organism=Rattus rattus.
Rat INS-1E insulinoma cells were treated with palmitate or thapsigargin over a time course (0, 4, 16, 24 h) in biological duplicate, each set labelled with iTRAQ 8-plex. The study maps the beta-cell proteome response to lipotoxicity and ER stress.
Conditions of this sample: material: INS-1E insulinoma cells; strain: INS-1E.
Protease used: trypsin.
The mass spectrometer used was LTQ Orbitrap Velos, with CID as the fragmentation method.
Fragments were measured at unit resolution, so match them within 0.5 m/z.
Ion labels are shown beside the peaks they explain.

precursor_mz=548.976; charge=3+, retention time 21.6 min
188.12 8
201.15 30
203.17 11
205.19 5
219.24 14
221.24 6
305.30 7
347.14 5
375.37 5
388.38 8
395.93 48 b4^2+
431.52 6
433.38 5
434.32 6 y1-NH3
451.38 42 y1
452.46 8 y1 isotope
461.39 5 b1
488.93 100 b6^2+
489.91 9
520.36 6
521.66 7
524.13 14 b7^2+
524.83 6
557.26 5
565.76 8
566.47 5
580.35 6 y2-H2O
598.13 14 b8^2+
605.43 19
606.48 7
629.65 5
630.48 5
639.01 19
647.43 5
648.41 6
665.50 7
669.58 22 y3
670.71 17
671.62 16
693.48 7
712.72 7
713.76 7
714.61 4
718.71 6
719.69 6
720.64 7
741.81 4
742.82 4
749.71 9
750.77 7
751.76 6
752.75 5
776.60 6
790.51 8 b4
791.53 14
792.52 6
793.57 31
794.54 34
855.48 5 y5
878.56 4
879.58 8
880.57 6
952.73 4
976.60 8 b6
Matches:
* (itraq8)-RLTDADAM(ox)K(itraq8) (99%)
PTMs: an iTRAQ 8-plex tag on the N-terminus, oxidation on M8 and an iTRAQ 8-plex tag on K9
Formula: C55[13C]14H121N19[15N]2O22S
Monoisotopic mass: 1643.9126 Da
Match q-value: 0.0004
Observed mass: 1643.906 Da
Stretches of unproven order: L2-D4, A5-D6